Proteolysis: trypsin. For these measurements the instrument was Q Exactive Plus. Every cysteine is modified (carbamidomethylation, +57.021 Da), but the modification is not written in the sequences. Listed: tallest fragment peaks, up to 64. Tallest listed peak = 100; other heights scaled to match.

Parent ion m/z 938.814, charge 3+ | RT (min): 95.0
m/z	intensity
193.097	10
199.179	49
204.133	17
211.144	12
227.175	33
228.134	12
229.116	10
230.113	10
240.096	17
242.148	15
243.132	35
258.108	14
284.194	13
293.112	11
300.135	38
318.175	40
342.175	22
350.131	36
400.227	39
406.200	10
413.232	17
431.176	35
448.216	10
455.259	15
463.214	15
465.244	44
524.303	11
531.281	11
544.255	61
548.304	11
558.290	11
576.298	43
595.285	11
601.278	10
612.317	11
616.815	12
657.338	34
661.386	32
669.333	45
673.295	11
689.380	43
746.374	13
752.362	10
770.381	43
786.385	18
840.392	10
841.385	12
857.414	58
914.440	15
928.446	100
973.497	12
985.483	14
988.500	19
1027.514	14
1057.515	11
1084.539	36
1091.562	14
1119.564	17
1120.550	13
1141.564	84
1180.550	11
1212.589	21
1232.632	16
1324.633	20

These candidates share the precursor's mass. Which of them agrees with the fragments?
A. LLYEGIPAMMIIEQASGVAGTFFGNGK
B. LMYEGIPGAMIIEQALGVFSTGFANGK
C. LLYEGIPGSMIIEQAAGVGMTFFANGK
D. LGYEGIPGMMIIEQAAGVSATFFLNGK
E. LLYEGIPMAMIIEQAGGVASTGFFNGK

Best fit: E

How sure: 99%
What each peak is: 199.179 a2, 204.133 y2, 211.144 internal-IP, 227.175 b2, 228.134 internal-GVA, 230.113 internal-EQ-CO, 240.096 internal-EQ-H2O, 243.132 internal-IE, 258.108 internal-EQ, 293.112 internal-YE, 300.135 internal-PMA, 318.175 y3, 350.131 internal-YEG, 431.176 internal-PMAM, 448.216 y4-NH3, 463.214 internal-LYEG, 465.244 y4, 544.255 internal-PMAMI, 548.304 a5, 558.290 b5-H2O, 576.298 b5, 595.285 y5-NH3, 612.317 y5, 661.386 a6, 669.333 y6, 689.380 b6, 752.362 y7-H2O, 770.381 y7, 840.392 y8-NH3, 857.414 y8, 928.446 y9, 988.500 b9, 1027.514 y10, 1084.539 y11, 1091.562 a10, 1119.564 b10, 1141.564 y12, 1212.589 y13, 1232.632 b11